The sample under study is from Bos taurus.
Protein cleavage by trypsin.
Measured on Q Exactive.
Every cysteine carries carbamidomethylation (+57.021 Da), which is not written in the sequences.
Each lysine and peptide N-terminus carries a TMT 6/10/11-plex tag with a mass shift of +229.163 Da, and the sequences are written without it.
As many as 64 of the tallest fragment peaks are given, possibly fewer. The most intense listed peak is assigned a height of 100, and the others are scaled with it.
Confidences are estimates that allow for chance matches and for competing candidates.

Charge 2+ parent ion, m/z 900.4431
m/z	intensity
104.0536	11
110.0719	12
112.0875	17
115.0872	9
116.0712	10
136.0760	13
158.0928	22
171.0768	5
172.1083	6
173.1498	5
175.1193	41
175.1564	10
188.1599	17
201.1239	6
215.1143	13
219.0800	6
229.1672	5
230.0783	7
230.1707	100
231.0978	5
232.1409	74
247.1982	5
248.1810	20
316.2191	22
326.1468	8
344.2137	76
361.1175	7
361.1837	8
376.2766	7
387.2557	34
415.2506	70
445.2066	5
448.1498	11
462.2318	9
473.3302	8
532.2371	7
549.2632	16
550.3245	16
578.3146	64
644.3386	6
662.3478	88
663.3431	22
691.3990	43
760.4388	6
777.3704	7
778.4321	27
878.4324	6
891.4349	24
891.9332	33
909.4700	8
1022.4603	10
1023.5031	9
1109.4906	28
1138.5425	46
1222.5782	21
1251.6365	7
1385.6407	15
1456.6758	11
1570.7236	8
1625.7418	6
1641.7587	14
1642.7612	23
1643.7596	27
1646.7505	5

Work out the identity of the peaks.
175.12	y1
232.14	y2
361.18	y3
462.23	y4
549.26	y5
662.35	y6
777.37	y7
1022.46	y9
1109.49	y10
1222.58	y11
1385.64	y12
1456.68	y13
344.21	b1
415.25	b2
578.31	b3
691.40	b4
778.43	b5
909.47	b6
1138.54	b8
1251.64	b9
158.09	y1-NH3
215.11	y2-NH3
445.21	y4-NH3
532.24	y5-NH3
644.34	y6-H2O
316.22	a1
387.26	a2
550.32	a3
891.43	prec-H2O(2+)
891.93	prec-NH3(2+)
201.12	internal-LS
219.08	internal-SM
230.08	internal-ND
231.10	internal-TE
361.12	internal-MND
448.15	internal-SMND
104.05	immonium M
112.09	immonium R-NH3
136.08	immonium Y
230.17	cleaved tag

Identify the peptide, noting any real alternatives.
NAYLSMNDISTEGR (very strong)